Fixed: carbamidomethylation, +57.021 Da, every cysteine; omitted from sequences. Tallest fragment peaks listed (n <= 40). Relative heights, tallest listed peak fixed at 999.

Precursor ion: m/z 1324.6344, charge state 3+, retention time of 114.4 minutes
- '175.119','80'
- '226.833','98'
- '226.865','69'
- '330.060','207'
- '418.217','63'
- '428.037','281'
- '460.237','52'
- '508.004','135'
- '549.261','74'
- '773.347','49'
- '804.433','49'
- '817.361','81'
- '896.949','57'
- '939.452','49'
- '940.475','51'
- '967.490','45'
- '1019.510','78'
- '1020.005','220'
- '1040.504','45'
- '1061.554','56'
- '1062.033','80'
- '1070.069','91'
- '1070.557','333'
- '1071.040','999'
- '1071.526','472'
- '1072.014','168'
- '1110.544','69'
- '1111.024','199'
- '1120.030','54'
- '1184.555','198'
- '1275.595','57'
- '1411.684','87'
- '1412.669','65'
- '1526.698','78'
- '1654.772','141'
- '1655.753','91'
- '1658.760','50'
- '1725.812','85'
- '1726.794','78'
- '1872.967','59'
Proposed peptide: EHPDLVLYNGYDEIFASGLLAGADGGIGSTYNIMGWR, probability 0.90
Theoretical neutral mass: 3970.8836 Da; Precursor error: -0.6 ppm; Backbone bonds with an ion: 15 of 36; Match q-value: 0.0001; Protein match: N-acetylneuraminate lyase (nanA, P0A6L5); Organism: Escherichia coli; Precursor neutral mass: 3970.881 Da; Order not shown by the fragments: E1-L7, N9-E13, F15-L20, G22-A23, G25-I27, G28-S29, Y31-N32, G35-W36
Ions assigned:
175.119 → y1
418.217 → y3
549.261 → y4
939.452 → y7
1040.504 → y8
1184.555 → y10
1411.684 → y13
1526.698 → y14
1654.772 → y16
1725.812 → y17
804.433 → b7
967.490 → b8
773.347 → b13^2+
1658.760 → b14
1655.753 → b32^2+

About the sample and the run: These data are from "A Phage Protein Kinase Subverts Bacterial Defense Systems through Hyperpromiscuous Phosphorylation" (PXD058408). Sample organism: Escherichia coli. Recorded for this sample: material: cells. The protein sample was treated with trypsin for digestion. Fragmentation: HCD.